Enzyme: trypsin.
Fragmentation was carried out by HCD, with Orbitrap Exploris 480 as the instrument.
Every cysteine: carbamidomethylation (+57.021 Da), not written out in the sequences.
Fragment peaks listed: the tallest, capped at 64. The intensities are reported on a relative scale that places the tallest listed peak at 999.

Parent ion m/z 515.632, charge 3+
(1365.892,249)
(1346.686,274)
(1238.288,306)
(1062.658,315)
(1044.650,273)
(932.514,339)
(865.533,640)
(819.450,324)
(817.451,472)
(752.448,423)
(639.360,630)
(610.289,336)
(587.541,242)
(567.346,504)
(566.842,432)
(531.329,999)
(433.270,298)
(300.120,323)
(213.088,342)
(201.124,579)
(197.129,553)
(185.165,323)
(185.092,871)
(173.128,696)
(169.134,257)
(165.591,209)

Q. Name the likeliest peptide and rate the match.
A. DPSLAPVILHQINK
Match confidence: 0.99

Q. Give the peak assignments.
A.
ion	m/z
PV-CO internal	169.134
SL-CO internal	173.128
a(2)	185.092
PV internal	197.129
SL internal	201.124
b(2)	213.088
b(3)	300.120
y(7) 2+	433.270
y(9) 2+	531.329
y(10) 2+	566.842
y(10) 2+ iso1	567.346
y(5)	639.360
y(6)	752.448
y(7)	865.533

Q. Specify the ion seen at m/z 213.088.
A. m/z 213.088 is assigned as b(2), that is, the first 2 residues (DP), charge 1+.